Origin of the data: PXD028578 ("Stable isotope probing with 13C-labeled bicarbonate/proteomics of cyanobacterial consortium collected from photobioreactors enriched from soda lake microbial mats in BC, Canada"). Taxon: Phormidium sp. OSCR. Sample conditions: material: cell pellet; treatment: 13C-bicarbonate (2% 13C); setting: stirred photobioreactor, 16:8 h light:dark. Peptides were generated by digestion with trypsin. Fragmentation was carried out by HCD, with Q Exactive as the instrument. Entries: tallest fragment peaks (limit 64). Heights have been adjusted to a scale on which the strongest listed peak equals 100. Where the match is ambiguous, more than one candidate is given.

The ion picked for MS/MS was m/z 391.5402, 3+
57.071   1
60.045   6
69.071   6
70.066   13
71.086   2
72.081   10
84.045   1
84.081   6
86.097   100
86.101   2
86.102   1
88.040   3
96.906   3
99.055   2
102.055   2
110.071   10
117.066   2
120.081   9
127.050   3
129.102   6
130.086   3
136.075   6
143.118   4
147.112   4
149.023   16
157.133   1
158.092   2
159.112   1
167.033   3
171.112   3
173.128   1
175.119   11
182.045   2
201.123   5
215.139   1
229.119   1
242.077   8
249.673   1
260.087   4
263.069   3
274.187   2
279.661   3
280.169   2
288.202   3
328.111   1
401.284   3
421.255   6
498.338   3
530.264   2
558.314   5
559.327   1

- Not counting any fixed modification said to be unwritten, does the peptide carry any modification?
  Nope.

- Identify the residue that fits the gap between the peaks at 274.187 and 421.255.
  Measured gap 147.068 versus residue mass 147.068: a match to phenylalanine (F).

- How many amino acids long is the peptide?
  10 residues.

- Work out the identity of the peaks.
  60.045 (Imm-S), 72.081 (Imm-V), 84.045 (Imm-E-H2O), 86.097 (Imm-L/I), 88.040 (Imm-D), 102.055 (Imm-E), 110.071 (Imm-H), 120.081 (Imm-F), 143.118 (a2), 158.092 (y1-NH3), 171.112 (b2), 175.119 (y1), 201.123 (DL-CO internal), 229.119 (DL internal), 242.077 (GSD-H2O internal), 260.087 (GSD internal), 274.187 (y2), 279.661 (y4^2+), 421.255 (y3), 530.264 (y9^2+), 558.314 (y4)

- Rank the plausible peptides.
  IGSDLEHFVR [99%]

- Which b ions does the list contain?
  b2.

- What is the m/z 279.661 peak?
  Peak at m/z 279.661, assigned y4^2+: the last 4 residues (HFVR), charge 2+.

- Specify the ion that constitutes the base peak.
  At m/z 86.097: Imm-L/I, corresponding to the immonium ion of leucine or isoleucine.